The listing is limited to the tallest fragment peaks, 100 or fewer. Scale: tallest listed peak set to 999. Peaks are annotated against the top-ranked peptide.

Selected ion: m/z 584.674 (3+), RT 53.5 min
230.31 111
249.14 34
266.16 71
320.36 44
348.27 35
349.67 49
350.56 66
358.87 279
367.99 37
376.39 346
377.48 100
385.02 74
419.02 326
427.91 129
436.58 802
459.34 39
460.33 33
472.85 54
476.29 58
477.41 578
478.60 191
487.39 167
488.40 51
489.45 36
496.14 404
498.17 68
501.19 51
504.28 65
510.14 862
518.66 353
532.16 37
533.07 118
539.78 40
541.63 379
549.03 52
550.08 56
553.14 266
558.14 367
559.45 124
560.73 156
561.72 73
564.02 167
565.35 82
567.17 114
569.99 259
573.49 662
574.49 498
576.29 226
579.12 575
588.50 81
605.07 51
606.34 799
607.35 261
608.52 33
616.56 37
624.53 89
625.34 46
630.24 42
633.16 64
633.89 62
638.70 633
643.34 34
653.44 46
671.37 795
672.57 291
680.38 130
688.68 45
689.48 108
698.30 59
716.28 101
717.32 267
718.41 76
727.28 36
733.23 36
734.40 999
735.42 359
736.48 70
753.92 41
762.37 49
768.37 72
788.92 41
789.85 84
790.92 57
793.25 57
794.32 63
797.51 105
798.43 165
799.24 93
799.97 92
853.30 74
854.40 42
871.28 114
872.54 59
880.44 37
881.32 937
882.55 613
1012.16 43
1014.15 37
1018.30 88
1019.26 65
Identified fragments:
* 376.39 = y1
* 377.48 = y1 M+1
* 436.58 = y5^2
* 477.41 = y2
* 478.60 = y2 M+1
* 487.39 = b2
* 488.40 = b2 M+1
* 510.14 = b7^2
* 541.63 = y7^2
* 558.14 = b3
* 606.34 = y3
* 607.35 = y3 M+1
* 624.53 = y9-H2O^2
* 638.70 = b9^2
* 671.37 = b4
* 672.57 = b4 M+1
* 717.32 = y4-NH3
* 718.41 = y4-NH3 M+1
* 734.40 = y4
* 735.42 = y4 M+1
* 768.37 = b5
* 871.28 = y5
* 881.32 = b6
Possible identities:
1. (tmt)-QEALPLHQETK(tmt) (0.99)
Modifications: a TMT 6/10/11-plex tag on the N-terminus and a TMT 6/10/11-plex tag on K11
Calculated mass: 1750.9983 Da
Cleavages seen: 9 of 10
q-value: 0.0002
Protein: Kinectin (KTN1, Q86UP2)
Protein positions: 191-201
Neutral mass: 1751.000 Da

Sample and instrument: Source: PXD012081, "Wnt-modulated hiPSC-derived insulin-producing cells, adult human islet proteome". Species of origin: Homo sapiens. The sample: run type: fraction series; material: hiPSC-derived pancreatic endocrine cells and adult pancreatic islets (mixed in TMT pool); extract: basic pH reversed-phase peptide fraction. The protein sample was treated with trypsin for digestion. Spectra were acquired by CID fragmentation; the instrument was Orbitrap Fusion. Low-resolution MS/MS; allow 0.5 m/z on fragment masses.